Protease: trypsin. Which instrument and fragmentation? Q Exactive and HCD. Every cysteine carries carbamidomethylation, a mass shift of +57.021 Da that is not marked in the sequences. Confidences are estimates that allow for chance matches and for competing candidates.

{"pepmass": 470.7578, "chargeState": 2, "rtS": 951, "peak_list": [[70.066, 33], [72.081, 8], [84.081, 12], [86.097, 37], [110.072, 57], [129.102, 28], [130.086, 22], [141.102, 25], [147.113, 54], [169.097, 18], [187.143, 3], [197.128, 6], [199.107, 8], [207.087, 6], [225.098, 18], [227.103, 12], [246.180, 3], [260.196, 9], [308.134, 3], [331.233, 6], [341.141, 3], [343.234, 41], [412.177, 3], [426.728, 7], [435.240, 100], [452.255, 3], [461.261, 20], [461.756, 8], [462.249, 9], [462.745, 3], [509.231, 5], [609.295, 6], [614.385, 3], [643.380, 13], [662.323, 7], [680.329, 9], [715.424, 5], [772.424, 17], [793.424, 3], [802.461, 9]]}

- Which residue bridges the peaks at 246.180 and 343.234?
  The separation is 97.054, consistent with proline (P) at residue mass 97.053.

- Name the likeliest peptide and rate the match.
  APENSVPVK
Reliability: near certain
Next best: none close

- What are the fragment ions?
  imm. P at 70.066, imm. V at 72.081, imm. K-NH3 at 84.081, y1-H2O at 129.102, y1-NH3 at 130.086, a2 at 141.102, y1 at 147.113, b2 at 169.097, VP internal at 197.128, PE-CO internal at 199.107, PE internal at 227.103, y2 at 246.180, y3 at 343.234, b4 at 412.177, y8-NH3^2 at 426.728, y8^2 at 435.240, prec-H2O^2 at 461.756, prec-NH3^2 at 462.249, y6 at 643.380, y7 at 772.424
Further peaks fit a co-eluting peptide: HSTPSVALK [z=2] - b2 at 225.098, y2 at 260.196, y3 at 331.233, b6 at 609.295, y6 at 614.385, b8 at 793.424